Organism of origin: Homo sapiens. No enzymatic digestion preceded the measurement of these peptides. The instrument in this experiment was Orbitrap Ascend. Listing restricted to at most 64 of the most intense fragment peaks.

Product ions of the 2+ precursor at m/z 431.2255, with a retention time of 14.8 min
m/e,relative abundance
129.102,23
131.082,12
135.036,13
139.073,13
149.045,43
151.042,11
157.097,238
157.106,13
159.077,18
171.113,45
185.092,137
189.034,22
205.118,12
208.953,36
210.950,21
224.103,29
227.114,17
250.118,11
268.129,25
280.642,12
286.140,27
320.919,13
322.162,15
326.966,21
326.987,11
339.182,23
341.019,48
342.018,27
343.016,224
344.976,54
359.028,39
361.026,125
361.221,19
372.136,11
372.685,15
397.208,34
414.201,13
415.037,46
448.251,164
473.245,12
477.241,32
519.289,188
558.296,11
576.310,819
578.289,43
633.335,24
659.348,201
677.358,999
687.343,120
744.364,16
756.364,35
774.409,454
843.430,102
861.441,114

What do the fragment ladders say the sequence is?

A neutral mass of 860.436 Da follows from the precursor at m/z 431.2255 with charge 2+.

From a start of water plus a proton (19.018), the y ions read from the C-terminal end:
y2 205.118: +186.100 = possibly S + V (order not shown)
y3 361.221: +156.103 = R
y4 448.251: +87.030 = S
y5 519.289: +71.038 = A
y6 576.310: +57.021 = G
y7 677.358: +101.048 = T
y8 774.409: +97.051 = P
How far from the last y ion to MH+? 87.03 = S

b ions read from the N-terminal end; the starting point is a proton (1.007):
b2 185.092: +184.085 = possibly P + S (order not shown)
b3 286.140: +101.048 = T
b ion 414.201: +128.061 = possibly Q, or A + G (order not shown)
b ion 744.364: +330.163 = a stretch that the mass alone does not identify
MH+ - H2O - last b ion: 99.07 = V

Between the cleavages of b 744.364 and y 205.118, by the precursor mass: 87.03 = S

matched_peptide = SPTGASRSV; calculated_mass = 860.435 Da.

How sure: 99%
What each peak is: 677.358 = y7; 576.310 = y6; 774.409 = y8; 157.097 = a2; 659.348 = y7-H2O; 519.289 = y5; 448.251 = y4; 185.092 = b2; 861.441 = parent; 286.140 = b3; 268.129 = b3-H2O; 339.182 = y7 2+; 361.221 = y3; 159.077 = int(TG); 744.364 = b8; 372.685 = b8 2+; 414.201 = b5; 131.082 = int(TG-CO); 205.118 = y2; 558.296 = y6-H2O